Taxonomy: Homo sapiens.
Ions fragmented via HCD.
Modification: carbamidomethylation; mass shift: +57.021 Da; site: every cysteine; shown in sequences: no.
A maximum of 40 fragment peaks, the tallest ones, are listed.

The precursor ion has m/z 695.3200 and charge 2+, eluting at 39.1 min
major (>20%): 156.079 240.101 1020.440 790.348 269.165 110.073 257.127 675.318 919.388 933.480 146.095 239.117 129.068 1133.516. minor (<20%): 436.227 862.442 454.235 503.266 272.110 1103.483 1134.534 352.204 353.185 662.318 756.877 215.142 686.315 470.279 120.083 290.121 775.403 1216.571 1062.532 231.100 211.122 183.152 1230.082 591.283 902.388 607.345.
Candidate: QQLTEDGDSFLH [99%]
Modified residues: none
Chemical formula: C59H88N16O23
Precursor error: +3.3 ppm
Matched intensity: 71%
Source protein: NF-kappa-B inhibitor alpha (NFKBIA, P25963)
Protein's organism: Homo sapiens
Order not shown by the fragments: G7-D8, S9-F10
Peak labels: H immonium (110.073), F immonium (120.083), y1 (156.079), int LT (215.142), int TE (231.100), b2-H2O (239.117), b2-NH3 (240.101), b2 (257.127), y2 (269.165), b3-H2O (352.204), b3-NH3 (353.185), b4-NH3 (454.235), y4 (503.266), y6 (675.318), precursor-H2O(2+) (686.315), y7 (790.348), y8 (919.388), y9 (1020.440), b10-H2O (1103.483), y10 (1133.516), b11-H2O (1216.571)